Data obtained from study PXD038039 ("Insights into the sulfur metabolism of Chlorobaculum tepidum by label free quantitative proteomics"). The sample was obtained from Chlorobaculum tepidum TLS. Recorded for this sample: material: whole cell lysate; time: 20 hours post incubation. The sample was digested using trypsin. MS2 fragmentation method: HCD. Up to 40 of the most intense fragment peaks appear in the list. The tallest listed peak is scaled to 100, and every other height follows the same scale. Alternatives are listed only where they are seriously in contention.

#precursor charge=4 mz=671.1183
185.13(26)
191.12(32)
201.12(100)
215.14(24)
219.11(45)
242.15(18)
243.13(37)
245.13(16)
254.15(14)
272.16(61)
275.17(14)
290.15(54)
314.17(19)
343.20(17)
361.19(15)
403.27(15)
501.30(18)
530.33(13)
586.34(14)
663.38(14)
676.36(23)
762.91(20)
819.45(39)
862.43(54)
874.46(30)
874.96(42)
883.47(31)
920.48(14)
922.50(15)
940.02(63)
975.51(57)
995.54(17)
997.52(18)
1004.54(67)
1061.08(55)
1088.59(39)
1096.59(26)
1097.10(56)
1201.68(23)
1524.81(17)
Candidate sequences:
#1 SLAAFALELQLGEHLIIGESADKQK	almost certain, 99%
Molecular formula: C120H197N31O38 | Calculated mass: 2680.4436 Da | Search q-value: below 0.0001 | Organism: Chlorobaculum tepidum | Neutral mass: 2680.444 Da | Residues whose order the peaks leave open: S1-L2, G12-H14, G18-E19, S20-D22, Q24-K25
Fragment matches: [(275.17, "y2"), (403.27, "y3"), (676.36, "y6"), (862.43, "y8"), (975.51, "y9"), (1088.59, "y10"), (1201.68, "y11"), (1524.81, "y14"), (762.91, "y14 2+"), (819.45, "y15 2+"), (883.47, "y16 2+"), (940.02, "y17 2+"), (1004.54, "y18 2+"), (1061.08, "y19 2+"), (1096.59, "y20 2+"), (201.12, "b2"), (272.16, "b3"), (343.20, "b4"), (874.46, "y16-H2O 2+"), (874.96, "y16-NH3 2+"), (995.54, "y18-H2O 2+"), (254.15, "b3-H2O"), (185.13, "LA internal"), (191.12, "AF-CO internal"), (215.14, "LE-CO internal"), (219.11, "AF internal"), (242.15, "LQ internal"), (243.13, "LE internal"), (290.15, "AAF internal"), (314.17, "ALE internal"), (361.19, "AAFA internal"), (1097.10, "y20 2+ isotope")]